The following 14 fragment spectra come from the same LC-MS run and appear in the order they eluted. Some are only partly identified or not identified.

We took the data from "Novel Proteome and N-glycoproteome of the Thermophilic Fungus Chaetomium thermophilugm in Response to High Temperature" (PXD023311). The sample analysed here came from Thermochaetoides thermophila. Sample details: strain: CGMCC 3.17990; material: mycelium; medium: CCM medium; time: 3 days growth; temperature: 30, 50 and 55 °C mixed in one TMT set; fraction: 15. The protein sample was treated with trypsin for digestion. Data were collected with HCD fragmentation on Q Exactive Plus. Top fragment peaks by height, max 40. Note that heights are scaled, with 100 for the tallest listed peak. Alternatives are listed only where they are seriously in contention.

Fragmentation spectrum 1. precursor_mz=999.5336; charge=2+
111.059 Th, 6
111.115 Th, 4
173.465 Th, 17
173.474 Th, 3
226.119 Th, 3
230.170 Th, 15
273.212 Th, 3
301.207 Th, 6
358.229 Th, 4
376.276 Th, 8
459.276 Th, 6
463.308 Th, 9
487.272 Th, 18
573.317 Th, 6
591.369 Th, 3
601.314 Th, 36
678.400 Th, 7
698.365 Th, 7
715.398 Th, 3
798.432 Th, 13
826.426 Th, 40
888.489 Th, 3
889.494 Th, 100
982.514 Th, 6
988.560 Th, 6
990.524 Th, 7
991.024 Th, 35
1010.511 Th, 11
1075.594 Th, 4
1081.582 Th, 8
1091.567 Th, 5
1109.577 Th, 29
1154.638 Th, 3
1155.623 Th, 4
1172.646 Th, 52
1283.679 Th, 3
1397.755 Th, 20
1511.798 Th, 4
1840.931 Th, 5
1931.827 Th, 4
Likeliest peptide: [+229.1629]-AGENPQPSVPNSQSK[+229.1629]
Posterior probability: 99%
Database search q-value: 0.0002 | Taxon: Chaetomium thermophilum
Identified fragments: y6 = 889.49, y9 = 1172.65, b6 = 826.43, b4 = 601.31, parent-NH3++ = 991.02, b9 = 1109.58, y11 = 1397.76, b3 = 487.27, whole tag = 230.17, a6 = 798.43, b8 = 1010.51, y2 = 463.31, y1 = 376.28, a9 = 1081.58, y4 = 678.40, parent-H2O++ = 990.52, b5 = 698.37, a4 = 573.32, b1 = 301.21, a3 = 459.28, a8 = 982.51, y7 = 988.56, b9-H2O = 1091.57, b2 = 358.23, y12 = 1511.80, y9-NH3 = 1155.62, y8 = 1075.59, y3 = 591.37, a1 = 273.21, internal-PQ = 226.12, y9-H2O = 1154.64, y10-NH3 = 1283.68

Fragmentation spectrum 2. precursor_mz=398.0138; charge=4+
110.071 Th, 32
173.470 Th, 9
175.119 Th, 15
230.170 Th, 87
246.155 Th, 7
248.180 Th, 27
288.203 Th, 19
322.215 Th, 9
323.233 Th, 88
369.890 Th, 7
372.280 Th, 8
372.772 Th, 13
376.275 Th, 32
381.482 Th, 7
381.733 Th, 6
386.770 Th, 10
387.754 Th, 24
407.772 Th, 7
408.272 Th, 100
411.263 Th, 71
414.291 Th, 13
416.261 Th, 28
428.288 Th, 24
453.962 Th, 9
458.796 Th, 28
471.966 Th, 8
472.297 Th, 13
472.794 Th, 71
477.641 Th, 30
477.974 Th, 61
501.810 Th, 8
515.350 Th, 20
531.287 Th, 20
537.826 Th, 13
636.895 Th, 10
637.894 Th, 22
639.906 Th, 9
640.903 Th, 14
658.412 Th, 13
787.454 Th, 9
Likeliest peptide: [+229.1629]-K[+229.1629]LDEIRK[+229.1629]
Posterior probability: 75%
Identified fragments: b3++ = 408.27, y3++ = 323.23, whole tag = 230.17, b4++ = 472.79, y1 = 376.28, y4++ = 387.75, y2-NH3 = 515.35, y6++ = 501.81

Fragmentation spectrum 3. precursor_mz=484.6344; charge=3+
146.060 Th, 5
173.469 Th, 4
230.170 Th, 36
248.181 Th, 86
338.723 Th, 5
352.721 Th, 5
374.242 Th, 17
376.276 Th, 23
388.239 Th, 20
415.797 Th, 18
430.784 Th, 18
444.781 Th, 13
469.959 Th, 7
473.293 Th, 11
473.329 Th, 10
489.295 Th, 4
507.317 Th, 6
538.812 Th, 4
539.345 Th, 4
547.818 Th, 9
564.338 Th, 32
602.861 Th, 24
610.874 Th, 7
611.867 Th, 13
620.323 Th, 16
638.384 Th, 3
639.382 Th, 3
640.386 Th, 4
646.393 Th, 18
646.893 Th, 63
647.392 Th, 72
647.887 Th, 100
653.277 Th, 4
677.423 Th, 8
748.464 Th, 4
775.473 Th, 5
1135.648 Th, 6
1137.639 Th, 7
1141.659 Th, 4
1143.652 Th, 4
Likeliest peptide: [+229.1629]-WFVLGLMK[+229.1629]
Posterior probability: 40%
Other contenders: [+229.1629]-WFVLLGMK[+229.1629] (5%)
The peaks leave doubt about the order of one residue pair.
Identified fragments under the best match: whole tag = 230.17, y1 = 376.28, y4 = 677.42, y2 = 507.32, b4 = 775.47

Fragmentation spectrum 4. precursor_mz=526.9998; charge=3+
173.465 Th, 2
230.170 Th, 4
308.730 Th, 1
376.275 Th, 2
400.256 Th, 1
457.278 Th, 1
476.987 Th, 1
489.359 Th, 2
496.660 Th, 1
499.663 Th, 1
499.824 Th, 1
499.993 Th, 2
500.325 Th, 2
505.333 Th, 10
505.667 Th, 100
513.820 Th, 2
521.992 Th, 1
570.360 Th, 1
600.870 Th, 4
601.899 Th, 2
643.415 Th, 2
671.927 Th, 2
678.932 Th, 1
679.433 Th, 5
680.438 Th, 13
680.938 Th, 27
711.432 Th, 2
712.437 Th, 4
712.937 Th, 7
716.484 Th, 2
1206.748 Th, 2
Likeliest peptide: [+229.1629]-M[+15.9949]K[+229.1629]ENLLK[+229.1629]
Posterior probability: 90%
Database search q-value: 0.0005 | Taxon: Chaetomium thermophilum
Identified fragments: parent-CH4SO+++ = 505.67, whole tag = 230.17, y6++ = 601.90, y1 = 376.28, y2 = 489.36, y4 = 716.48

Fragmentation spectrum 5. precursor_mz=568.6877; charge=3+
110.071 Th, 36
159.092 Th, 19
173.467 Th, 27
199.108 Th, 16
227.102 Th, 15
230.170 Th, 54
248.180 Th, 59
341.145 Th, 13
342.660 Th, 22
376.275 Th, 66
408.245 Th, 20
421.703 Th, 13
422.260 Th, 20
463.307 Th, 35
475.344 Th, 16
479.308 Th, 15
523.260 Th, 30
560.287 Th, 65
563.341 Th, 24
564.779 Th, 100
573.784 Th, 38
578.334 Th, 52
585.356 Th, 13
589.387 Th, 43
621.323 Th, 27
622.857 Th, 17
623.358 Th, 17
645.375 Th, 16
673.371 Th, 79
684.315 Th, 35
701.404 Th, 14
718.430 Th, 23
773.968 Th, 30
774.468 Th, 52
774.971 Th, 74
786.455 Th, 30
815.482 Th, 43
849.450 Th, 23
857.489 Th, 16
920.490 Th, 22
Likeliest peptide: [+229.1629]-K[+229.1629]LQELEEK[+229.1629]
Posterior probability: 35%
Identified fragments: y1 = 376.28, whole tag = 230.17, b4++ = 479.31

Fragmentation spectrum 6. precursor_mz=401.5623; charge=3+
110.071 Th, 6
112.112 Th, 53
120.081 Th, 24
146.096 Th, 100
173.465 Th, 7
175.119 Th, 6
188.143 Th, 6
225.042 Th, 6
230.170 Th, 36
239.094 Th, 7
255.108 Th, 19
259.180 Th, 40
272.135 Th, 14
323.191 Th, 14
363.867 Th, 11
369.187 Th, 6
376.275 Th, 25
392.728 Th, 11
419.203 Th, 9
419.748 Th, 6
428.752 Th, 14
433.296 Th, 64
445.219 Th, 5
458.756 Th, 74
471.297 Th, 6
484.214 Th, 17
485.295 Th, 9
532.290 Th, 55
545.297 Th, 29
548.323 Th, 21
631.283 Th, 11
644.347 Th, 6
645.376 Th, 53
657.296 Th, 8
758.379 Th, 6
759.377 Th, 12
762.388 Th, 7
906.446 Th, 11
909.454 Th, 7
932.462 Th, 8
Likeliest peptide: unknown

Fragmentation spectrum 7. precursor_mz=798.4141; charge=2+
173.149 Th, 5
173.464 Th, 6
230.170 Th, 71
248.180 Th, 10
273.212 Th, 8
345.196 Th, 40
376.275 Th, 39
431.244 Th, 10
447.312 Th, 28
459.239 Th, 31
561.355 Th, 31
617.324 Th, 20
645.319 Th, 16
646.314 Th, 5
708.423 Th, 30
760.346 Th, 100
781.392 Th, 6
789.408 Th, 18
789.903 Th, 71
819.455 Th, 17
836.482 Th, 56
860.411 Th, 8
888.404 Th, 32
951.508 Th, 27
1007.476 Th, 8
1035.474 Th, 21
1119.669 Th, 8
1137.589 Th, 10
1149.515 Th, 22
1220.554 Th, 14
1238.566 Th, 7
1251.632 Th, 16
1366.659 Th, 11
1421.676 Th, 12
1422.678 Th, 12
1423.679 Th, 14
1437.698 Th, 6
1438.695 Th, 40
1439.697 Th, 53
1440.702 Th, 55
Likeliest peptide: [+229.1629]-DNWDQFNAK[+229.1629]
Posterior probability: 99%
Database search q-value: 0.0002 | Taxon: Chaetomium thermophilum
Identified fragments: b4 = 760.35, whole tag = 230.17, parent-NH3++ = 789.90, y5 = 836.48, b1 = 345.20, y1 = 376.28, b5 = 888.40, y3 = 561.36, b2 = 459.24, y4 = 708.42, y2 = 447.31, y6 = 951.51, b7 = 1149.52, b6 = 1035.47, a3 = 617.32, parent-H2O++ = 789.41, y5-NH3 = 819.46, y8 = 1251.63, b3 = 645.32, b8 = 1220.55, y7 = 1137.59, a2 = 431.24, a6 = 1007.48, a5 = 860.41

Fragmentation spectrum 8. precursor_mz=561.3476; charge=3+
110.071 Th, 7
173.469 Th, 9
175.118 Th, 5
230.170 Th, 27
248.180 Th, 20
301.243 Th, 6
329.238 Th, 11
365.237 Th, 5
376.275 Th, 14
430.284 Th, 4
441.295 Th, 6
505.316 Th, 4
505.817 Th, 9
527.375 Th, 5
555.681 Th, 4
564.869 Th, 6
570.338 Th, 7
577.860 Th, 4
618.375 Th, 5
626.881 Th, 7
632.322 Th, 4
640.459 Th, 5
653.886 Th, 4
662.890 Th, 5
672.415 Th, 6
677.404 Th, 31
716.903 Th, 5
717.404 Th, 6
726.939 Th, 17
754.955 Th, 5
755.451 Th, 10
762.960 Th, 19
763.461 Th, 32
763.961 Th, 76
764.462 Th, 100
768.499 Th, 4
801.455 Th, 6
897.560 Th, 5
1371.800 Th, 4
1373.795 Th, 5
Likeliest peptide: not identified

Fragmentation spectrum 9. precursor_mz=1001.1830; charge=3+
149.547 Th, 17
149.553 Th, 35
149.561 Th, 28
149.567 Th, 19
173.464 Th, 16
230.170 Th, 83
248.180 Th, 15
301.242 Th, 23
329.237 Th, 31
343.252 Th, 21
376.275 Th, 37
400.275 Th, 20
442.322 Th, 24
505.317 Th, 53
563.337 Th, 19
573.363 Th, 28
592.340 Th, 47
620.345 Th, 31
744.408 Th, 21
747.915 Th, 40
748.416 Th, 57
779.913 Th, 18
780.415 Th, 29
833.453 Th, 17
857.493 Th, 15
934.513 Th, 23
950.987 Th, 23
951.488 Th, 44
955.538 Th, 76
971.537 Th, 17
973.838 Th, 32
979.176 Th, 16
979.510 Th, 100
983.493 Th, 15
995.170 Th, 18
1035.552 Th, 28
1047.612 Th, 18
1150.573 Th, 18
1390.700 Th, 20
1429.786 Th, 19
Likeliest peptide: no peptide assigned

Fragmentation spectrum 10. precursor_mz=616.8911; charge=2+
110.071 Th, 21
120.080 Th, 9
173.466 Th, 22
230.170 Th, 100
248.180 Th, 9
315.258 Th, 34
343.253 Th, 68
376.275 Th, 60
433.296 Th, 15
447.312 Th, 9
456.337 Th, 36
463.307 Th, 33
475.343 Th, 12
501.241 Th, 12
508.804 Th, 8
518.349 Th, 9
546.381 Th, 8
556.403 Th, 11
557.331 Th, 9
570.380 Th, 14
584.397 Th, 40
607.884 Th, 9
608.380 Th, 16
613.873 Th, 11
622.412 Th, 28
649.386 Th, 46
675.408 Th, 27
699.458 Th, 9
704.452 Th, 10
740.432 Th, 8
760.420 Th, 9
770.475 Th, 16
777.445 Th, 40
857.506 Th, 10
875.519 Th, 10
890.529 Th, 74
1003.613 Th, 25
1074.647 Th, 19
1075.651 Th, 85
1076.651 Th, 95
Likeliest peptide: [+229.1629]-LSERAAK[+229.1629]
Posterior probability: 55%
Other contenders: [+229.1629]-IAGIMAAK[+229.1629] (10%); [+229.1629]-IWGLSAK[+229.1629] (10%)
The fragments do not clearly separate these candidates.
Identified fragments under the best match: whole tag = 230.17, y6 = 890.53, b1 = 343.25, y1 = 376.28, a1 = 315.26, parent-NH3++ = 608.38, b6 = 857.51, y2 = 447.31, parent-H2O++ = 607.88, y3 = 518.35

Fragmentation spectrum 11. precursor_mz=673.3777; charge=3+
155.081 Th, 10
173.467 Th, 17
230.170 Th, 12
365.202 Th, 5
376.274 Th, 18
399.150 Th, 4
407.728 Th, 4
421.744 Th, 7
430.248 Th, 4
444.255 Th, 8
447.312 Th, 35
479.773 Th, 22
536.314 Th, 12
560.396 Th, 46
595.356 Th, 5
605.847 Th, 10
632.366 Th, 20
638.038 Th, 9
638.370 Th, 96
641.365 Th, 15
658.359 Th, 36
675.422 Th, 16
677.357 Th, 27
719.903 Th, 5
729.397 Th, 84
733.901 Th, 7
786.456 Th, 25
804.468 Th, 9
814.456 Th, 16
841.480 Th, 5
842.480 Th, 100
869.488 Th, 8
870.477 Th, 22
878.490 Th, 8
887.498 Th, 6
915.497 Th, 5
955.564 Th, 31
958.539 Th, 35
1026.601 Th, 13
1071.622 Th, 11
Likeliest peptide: no reliable match

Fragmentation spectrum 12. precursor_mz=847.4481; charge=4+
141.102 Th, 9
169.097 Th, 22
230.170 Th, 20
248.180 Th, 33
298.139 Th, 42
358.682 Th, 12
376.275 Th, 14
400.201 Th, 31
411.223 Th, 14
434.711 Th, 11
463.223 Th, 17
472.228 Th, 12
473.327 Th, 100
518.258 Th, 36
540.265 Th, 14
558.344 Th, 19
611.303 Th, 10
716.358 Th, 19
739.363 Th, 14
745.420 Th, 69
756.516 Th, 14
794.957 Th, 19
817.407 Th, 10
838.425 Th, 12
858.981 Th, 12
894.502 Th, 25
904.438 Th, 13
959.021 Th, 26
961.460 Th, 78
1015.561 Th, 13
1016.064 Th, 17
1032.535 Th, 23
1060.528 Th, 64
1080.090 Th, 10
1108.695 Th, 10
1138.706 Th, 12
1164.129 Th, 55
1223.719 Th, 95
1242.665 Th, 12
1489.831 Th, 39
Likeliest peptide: no confident match

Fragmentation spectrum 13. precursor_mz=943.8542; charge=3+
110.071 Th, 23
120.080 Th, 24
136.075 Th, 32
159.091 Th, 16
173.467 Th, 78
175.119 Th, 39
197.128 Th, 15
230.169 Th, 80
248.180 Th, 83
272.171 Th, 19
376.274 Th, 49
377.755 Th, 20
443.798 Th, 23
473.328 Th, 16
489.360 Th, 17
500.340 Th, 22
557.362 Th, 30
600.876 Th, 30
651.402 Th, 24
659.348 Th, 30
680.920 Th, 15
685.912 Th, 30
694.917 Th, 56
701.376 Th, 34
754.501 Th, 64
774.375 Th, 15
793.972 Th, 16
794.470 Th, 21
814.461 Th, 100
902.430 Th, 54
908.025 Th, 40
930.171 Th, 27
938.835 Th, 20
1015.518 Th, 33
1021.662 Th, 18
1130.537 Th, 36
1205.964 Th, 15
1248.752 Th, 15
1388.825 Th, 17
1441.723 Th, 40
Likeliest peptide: [+229.1629]-K[+229.1629]WLLNSTSPTLDLGADLNAADR
Posterior probability: 99%
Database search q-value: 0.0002 | Taxon: Chaetomium thermophilum
Identified fragments: whole tag = 230.17, b8++ = 694.92, y9 = 902.43, y14 = 1441.72, b12++ = 908.03, y1 = 175.12, y11 = 1130.54, y10 = 1015.52, y6 = 659.35, b6++ = 600.88, b8-H2O++ = 685.91, b5++ = 557.36, b7++ = 651.40, b3++ = 443.80, b4++ = 500.34, b10++ iso1 = 794.47, b8 = 1388.83, immonium W = 159.09, b10++ = 793.97, y7 = 774.38

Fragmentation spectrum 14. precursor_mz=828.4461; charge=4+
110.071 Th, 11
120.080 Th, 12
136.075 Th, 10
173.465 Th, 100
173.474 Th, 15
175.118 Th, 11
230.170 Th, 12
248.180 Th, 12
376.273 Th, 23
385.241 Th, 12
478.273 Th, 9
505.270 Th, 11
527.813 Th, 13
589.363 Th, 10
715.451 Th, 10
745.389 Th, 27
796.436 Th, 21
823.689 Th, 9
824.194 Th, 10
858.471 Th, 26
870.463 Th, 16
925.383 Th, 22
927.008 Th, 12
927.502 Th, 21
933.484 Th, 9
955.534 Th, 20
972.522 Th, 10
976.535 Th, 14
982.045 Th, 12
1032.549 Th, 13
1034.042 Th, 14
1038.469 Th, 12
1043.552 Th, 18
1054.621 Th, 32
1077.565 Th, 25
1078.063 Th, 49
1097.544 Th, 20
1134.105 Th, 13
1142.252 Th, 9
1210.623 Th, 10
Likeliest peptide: no peptide assigned